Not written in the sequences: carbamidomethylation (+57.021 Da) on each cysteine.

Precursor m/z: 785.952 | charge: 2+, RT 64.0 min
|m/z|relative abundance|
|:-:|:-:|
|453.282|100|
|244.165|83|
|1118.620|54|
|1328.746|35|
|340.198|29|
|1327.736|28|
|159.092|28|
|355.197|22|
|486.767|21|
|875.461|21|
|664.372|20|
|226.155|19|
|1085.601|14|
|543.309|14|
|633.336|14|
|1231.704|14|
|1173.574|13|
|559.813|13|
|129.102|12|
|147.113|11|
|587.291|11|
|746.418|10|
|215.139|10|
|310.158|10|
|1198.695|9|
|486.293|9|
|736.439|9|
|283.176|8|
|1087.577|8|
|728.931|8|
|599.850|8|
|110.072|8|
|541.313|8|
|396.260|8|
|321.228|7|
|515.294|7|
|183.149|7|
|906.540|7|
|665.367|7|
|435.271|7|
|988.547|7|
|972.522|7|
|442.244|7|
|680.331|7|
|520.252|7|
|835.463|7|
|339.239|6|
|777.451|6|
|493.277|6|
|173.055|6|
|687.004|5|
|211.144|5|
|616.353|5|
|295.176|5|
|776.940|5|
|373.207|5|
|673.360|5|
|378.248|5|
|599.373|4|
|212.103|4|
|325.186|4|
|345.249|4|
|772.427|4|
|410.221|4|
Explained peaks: 147.11 -> y1, 244.17 -> y2, 373.21 -> y3, 486.29 -> y4, 599.37 -> y5, 736.44 -> y6, 906.54 -> y8, 1118.62 -> y10, 559.81 -> y10^2, 1231.70 -> y11, 616.35 -> y11^2, 1328.75 -> y12, 340.20 -> b2, 453.28 -> b3, 665.37 -> b5, 835.46 -> b7, 972.52 -> b8, 486.77 -> b8^2, 1085.60 -> b9, 543.31 -> b9^2, 1198.70 -> b10, 599.85 -> b10^2, 1327.74 -> b11, 664.37 -> b11^2, 129.10 -> y1-H2O, 226.16 -> y2-H2O, 355.20 -> y3-H2O, 435.27 -> b3-H2O, 776.94 -> precursor-H2O^2, 183.15 -> int(PL-CO), 211.14 -> int(PL), 493.28 -> int(HILE), 520.25 -> int(PDAVH), 633.34 -> int(PDAVHI), 110.07 -> immonium H
Interpretation: K[GG]PLPDAVHILEPK [0.99]
Modifications: a diglycine remnant of ubiquitin on K1; Monoisotopic mass: 1569.8879 Da; Backbone bonds with an ion: 10 of 12; Source protein: 40S ribosomal protein S3 (A0A0F7SFI7); Position in protein: 206-218; Neutral mass: 1569.889 Da

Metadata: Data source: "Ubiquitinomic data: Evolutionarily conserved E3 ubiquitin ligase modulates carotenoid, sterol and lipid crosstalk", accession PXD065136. Biological source: Phaffia rhodozyma. Sample details: strain: CBS 6938; genotype: wild type; material: cells; time: 12 h culture; extract: K-ε-GG ubiquitin remnant peptide enrichment. enzyme=trypsin. Instrument = Q Exactive HF-X; fragmentation = HCD.